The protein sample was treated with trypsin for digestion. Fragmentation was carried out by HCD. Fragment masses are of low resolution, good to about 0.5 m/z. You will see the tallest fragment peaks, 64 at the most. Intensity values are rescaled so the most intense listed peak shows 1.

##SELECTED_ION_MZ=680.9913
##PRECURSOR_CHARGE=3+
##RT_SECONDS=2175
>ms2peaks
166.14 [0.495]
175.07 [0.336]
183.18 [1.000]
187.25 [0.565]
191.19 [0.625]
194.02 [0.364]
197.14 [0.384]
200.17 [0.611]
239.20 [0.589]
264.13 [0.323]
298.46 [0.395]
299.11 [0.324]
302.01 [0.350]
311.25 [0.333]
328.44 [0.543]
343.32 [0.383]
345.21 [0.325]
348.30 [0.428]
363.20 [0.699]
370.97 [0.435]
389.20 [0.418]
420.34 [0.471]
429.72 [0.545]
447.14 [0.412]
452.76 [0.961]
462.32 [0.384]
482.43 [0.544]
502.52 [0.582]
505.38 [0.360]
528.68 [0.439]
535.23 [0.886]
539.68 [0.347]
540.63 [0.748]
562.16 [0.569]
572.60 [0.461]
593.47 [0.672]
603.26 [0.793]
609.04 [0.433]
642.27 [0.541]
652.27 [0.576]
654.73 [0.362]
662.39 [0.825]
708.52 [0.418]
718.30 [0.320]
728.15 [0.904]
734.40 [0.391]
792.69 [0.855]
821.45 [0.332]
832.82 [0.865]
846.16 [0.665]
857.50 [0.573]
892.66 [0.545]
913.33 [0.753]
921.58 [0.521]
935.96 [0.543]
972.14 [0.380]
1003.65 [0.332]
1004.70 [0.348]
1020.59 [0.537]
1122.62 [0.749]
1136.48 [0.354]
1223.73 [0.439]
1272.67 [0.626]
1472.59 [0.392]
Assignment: AQQLQAEHDQALDTETSR 99%
Mods: none; Chemical formula: C82H133N27O34; Calculated mass: 2039.9508 Da; Precursor mass error: +0.6 ppm; Bond coverage: 11 of 17; From protein: V-type ATP synthase subunit H (DR_0694, Q9RWH4); Location: 51-68; Order not fixed by the main ion series: A1-Q2, L4-Q5, A6-E7, H8-D9, T14-E15, T16-S17
Interpreted peaks:
175.07	y1
363.20	y3
593.47	y5
708.52	y6
821.45	y7
892.66	y8
1020.59	y9
1272.67	y11
1472.59	y13
857.50	y15^2
921.58	y16^2
200.17	b2